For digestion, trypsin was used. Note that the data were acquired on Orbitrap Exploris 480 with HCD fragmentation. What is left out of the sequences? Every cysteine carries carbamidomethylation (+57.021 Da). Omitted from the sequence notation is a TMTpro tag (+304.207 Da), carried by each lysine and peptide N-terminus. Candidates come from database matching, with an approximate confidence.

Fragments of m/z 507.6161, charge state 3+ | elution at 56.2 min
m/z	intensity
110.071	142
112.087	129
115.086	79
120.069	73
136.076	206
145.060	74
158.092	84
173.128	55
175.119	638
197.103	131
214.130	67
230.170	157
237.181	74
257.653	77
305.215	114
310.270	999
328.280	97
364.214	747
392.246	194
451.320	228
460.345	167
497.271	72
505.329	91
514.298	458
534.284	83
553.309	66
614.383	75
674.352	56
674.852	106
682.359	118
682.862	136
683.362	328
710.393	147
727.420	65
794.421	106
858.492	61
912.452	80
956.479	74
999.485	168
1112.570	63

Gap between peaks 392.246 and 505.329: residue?
Spacing 113.083 -> leucine or isoleucine (L/I), residue mass 113.084.

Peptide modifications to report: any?
No, none.

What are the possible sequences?
SISSDGRPLER
Confidence in the match: confident, 99%

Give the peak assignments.
112.087 [Imm-R-NH3]; 158.092 [y1-NH3]; 175.119 [y1]; 214.130 [int(GR)]; 257.653 [y4++]; 305.215 [whole tag]; 364.214 [y6++]; 392.246 [b1]; 497.271 [y4-NH3]; 505.329 [b2]; 514.298 [y4]; 710.393 [y6-NH3]; 727.420 [y6]; 794.421 [b5]; 912.452 [y8-NH3]; 999.485 [y9-NH3]; 1112.570 [y10-NH3]

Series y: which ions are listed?
y1, y4 and y6.

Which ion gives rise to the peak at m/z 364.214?
That peak, m/z 364.214, is y6++: the last 6 residues (GRPLER), charge 2+.

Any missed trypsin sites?
It has none.